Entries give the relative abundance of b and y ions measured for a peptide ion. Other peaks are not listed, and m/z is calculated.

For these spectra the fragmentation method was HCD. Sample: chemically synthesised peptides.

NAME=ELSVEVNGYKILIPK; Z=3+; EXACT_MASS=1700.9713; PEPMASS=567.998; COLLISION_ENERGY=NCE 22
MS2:
* 1144.709 : 1 y10
* 1045.641 : 1 y9
* 931.598 : 1 y8
* 786.972 : 1 y14^2
* 730.430 : 56 y13^2
* 711.513 : 1 y6
* 686.914 : 20 y12^2
* 673.372 : 1 b12^2
* 637.379 : 100 y11^2
* 616.830 : 1 b11^2
* 583.418 : 1 y5
* 572.858 : 27 y10^2
* 560.288 : 1 b10^2
* 558.277 : 1 b5
* 523.324 : 8 y9^2
* 470.334 : 1 y4
* 466.302 : 2 y8^2
* 437.792 : 1 y7^2
* 429.234 : 1 b4
* 357.250 : 1 y3
* 356.260 : 1 y6^2
* 330.166 : 1 b3
* 244.166 : 9 y2
* 243.134 : 8 b2
* 147.113 : 1 y1

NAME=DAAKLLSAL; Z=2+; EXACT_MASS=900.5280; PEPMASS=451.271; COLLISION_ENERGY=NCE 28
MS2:
* 786.508 : 1 y8
* 770.441 : 31 b8
* 715.471 : 42 y7
* 699.404 : 24 b7
* 644.434 : 15 y6
* 612.372 : 20 b6
* 516.339 : 2 y5
* 499.287 : 17 b5
* 403.255 : 2 y4
* 386.203 : 7 b4
* 350.205 : 1 b7^2
* 290.171 : 7 y3
* 258.108 : 6 b3
* 203.139 : 34 y2
* 187.071 : 35 b2
* 132.102 : 100 y1

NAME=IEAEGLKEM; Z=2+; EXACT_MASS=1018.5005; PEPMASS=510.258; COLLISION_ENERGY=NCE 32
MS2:
* 906.424 : 31 y8
* 870.457 : 4 b8
* 777.381 : 61 y7
* 706.344 : 16 y6
* 613.319 : 4 b6
* 577.301 : 31 y5
* 520.280 : 7 y4
* 500.235 : 9 b5
* 443.214 : 1 b4
* 407.196 : 62 y3
* 314.171 : 14 b3
* 279.101 : 3 y2
* 243.134 : 100 b2
* 150.058 : 14 y1

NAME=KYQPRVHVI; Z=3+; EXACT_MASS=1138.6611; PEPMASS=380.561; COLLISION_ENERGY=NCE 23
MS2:
* 720.452 : 12 y6
* 506.290 : 45 y8^2
* 504.791 : 43 b8^2
* 455.256 : 100 b7^2
* 337.193 : 4 b5^2
* 231.170 : 17 y2
* 132.102 : 28 y1

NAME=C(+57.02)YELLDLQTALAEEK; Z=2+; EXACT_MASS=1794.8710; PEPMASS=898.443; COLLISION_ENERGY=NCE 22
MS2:
* 1520.730 : 2 b13
* 1472.784 : 26 y13
* 1391.688 : 6 b12
* 1343.742 : 37 y12
* 1320.650 : 10 b11
* 1230.658 : 64 y11
* 1207.566 : 10 b10
* 1136.529 : 6 b9
* 1117.573 : 100 y10
* 1035.482 : 9 b8
* 1002.547 : 29 y9
* 907.423 : 15 b7
* 889.463 : 80 y8
* 794.339 : 25 b6
* 761.404 : 30 y7
* 679.312 : 37 b5
* 660.356 : 12 y6
* 589.319 : 18 y5
* 566.228 : 51 b4
* 476.235 : 30 y4
* 453.144 : 61 b3
* 405.198 : 16 y3
* 324.101 : 30 b2
* 276.155 : 10 y2
* 147.113 : 4 y1

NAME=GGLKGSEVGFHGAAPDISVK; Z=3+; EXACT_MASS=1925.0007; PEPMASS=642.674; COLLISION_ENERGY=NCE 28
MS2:
* 1268.638 : 3 b14
* 1198.621 : 2 y12
* 1069.542 : 2 b11
* 994.532 : 10 y10
* 932.484 : 37 b10
* 890.455 : 6 b19^2
* 857.473 : 81 y9
* 849.944 : 29 y17^2
* 840.921 : 30 b18^2
* 800.451 : 16 y8
* 797.405 : 15 b17^2
* 785.897 : 100 y16^2
* 785.415 : 14 b9
* 757.386 : 14 y15^2
* 740.863 : 76 b16^2
* 729.414 : 17 y7
* 728.394 : 6 b8
* 713.870 : 3 y14^2
* 658.377 : 24 y6
* 649.349 : 21 y13^2
* 634.823 : 37 b14^2
* 629.325 : 12 b7
* 599.814 : 22 y12^2
* 599.304 : 23 b13^2
* 571.304 : 2 y11^2
* 563.786 : 19 b12^2
* 535.275 : 40 b11^2
* 497.769 : 52 y10^2
* 446.297 : 52 y4
* 413.251 : 6 b5
* 356.229 : 3 b4
* 333.213 : 16 y3
* 246.181 : 13 y2
* 228.134 : 2 b3
* 147.113 : 28 y1